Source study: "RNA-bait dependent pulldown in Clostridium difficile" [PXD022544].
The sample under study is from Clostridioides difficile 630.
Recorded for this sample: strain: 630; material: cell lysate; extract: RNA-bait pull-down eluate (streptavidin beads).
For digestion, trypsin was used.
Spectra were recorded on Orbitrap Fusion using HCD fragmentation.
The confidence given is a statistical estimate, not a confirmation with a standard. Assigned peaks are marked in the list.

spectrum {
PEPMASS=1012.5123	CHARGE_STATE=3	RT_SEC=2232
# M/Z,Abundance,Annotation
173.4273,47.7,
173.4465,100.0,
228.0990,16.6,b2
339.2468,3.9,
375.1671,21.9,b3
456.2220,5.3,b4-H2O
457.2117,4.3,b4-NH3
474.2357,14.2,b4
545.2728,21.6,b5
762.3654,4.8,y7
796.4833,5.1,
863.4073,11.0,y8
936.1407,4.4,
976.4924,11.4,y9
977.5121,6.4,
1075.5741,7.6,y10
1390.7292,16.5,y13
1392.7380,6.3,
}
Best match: [+42.0106]-ANFVAIPTSAGTGSEVTPFAVITDQDTGVK
Estimated confidence: 0.40
Also possible: none in contention
Observed mass: 3034.515 Da